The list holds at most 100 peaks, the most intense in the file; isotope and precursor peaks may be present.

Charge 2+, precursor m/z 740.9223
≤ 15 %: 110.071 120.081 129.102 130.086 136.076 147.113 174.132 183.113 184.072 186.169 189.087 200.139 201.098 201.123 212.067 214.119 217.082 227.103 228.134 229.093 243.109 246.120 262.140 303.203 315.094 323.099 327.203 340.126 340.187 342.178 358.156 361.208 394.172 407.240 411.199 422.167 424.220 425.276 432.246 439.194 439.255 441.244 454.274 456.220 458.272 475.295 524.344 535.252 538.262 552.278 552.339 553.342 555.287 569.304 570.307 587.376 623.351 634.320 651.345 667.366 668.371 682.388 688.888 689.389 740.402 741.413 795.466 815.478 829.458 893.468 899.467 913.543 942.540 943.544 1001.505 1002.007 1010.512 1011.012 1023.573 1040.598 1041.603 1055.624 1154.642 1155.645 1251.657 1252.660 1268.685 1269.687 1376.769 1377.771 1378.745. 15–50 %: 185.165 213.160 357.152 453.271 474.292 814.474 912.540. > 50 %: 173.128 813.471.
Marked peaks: 129.10 y1-H2O; 130.09 y1-NH3; 147.11 y1; 185.17 a2; 186.17 a2 iso1; 200.14 internal QV-CO; 201.10 internal NN-CO; 213.16 b2; 214.12 internal VN; 227.10 internal PE; 228.13 internal QV; 229.09 internal NN; 243.11 internal NQ; 262.14 y2; 327.20 b3; 340.19 internal PEI; 342.18 internal NQV; 357.15 internal NNQ; 358.16 internal NNQ iso1; 361.21 y3; 407.24 y7++; 424.22 b4-NH3; 439.26 internal VPEI; 441.24 b4; 453.27 internal PEIL; 454.27 internal PEIL iso1; 456.22 internal VNNQ; 474.29 y4; 475.30 y4 iso1; 552.28 b5-NH3; 552.34 internal PEILV; 553.34 internal PEILV iso1; 569.30 b5; 570.31 b5 iso1; 587.38 y5; 651.35 b6-NH3; 667.37 internal PEILVD; 668.37 internal PEILVD iso1; 795.47 y7-H2O; 813.47 y7; 814.47 y7 iso1; 815.48 y7 iso2; 912.54 y8; 913.54 y8 iso1; 1023.57 y9-NH3; 1040.60 y9; 1041.60 y9 iso1; 1154.64 y10; 1155.65 y10 iso1; 1251.66 y11-NH3; 1252.66 y11-NH3 iso1; 1268.69 y11; 1269.69 y11 iso1
Match: IVNNQVPEILVDK - 99%
Precursor error: +0.2 ppm | Explained intensity: 69% | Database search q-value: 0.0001 | From protein: AAA domain-containing protein (GQ588_02575, A0A857DFM6) | Position in protein: 232-244 | Protein's organism: Dehalobacter restrictus | Observed mass: 1479.830 Da

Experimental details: The origin of the sample is Dehalobacter restrictus. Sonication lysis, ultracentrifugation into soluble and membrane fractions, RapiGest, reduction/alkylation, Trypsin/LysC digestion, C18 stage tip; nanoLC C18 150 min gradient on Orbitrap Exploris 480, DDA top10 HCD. The digesting enzyme was trypsin. Instrument and fragmentation method: Orbitrap Exploris 480, HCD.